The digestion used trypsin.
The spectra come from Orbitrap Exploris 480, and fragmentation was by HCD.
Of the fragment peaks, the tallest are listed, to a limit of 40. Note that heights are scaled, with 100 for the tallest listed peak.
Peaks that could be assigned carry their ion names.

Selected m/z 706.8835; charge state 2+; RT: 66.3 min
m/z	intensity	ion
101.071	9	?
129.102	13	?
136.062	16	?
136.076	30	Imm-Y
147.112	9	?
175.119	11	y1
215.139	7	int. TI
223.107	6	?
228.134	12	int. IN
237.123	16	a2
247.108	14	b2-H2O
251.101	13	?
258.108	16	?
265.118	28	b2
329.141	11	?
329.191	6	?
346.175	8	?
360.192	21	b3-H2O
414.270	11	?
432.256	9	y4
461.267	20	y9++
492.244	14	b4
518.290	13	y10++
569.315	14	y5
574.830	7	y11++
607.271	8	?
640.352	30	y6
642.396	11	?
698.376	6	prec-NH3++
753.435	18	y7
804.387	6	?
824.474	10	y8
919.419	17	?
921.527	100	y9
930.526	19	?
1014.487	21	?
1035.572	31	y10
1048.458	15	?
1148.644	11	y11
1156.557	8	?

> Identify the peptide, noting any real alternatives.
YTINPAIAHGLSR [firm, 99%]

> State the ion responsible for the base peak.
The annotation at m/z 921.527 is y9, which stands for the last 9 residues (PAIAHGLSR), charge 1+.

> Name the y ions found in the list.
y1, y4, y5, y6, y7, y8, y9, y10 and y11.

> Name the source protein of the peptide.
Urease subunit alpha (ureC, Q1MCV9, Rhizobium johnstonii), residues 409 to 421; it is shared, with other genes numbering 1.